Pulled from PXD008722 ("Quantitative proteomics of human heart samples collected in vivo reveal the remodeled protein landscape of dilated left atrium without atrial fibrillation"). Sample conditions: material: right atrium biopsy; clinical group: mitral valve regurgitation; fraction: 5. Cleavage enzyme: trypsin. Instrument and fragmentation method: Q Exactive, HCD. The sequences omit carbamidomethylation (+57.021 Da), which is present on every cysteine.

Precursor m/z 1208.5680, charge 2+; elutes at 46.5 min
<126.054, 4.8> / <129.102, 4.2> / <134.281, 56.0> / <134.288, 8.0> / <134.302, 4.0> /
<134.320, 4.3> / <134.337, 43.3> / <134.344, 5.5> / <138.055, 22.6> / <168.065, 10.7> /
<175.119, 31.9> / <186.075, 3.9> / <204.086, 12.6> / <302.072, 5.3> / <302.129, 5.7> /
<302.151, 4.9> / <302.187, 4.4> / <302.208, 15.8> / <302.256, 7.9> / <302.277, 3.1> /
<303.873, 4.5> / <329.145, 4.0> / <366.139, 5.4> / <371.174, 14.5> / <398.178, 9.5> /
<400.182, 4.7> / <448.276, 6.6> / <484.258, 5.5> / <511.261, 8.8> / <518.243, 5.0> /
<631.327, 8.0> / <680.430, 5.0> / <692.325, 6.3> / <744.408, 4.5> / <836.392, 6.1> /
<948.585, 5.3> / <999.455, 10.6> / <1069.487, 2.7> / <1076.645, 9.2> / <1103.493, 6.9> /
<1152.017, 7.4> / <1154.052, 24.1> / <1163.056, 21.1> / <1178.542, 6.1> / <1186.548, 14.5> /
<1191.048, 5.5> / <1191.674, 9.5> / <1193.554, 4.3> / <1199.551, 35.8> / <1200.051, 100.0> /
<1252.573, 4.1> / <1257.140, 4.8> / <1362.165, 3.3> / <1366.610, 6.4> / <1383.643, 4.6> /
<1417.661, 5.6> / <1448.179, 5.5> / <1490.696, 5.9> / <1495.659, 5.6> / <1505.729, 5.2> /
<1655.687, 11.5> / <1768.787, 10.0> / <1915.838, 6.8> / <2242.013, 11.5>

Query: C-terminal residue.
Arginine (R).

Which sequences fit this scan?
LPCIFICENNRYGMGTSVER - 0.99

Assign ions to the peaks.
{"1200.05": "parent-NH3(2+)", "1199.55": "parent-H2O(2+)", "175.12": "y(1)", "371.17": "b(3)", "1655.69": "y(14)-NH3", "2242.01": "b(19)", "999.46": "y(9)", "1768.79": "b(14)", "631.33": "b(5)", "1152.02": "y(19)(2+)", "1103.49": "y(18)(2+)", "1915.84": "y(16)-NH3", "1366.61": "y(12)-NH3", "692.33": "y(12)(2+)", "836.39": "y(8)", "1495.66": "y(13)-NH3", "1417.66": "b(11)", "484.26": "b(4)", "518.24": "PCIF internal", "1383.64": "y(12)", "744.41": "b(6)", "1252.57": "y(11)-NH3"}

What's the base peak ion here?
m/z 1200.051: parent-NH3(2+), the whole peptide after loss of ammonia.

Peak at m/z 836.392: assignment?
Identity of m/z 836.392: y(8) - the last 8 residues (GMGTSVER), charge 1+.

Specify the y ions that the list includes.
y1, y8, y9, y12, y18 and y19.

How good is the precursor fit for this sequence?
Against the calculated m/z of 1208.5640, the error is +3.3 ppm.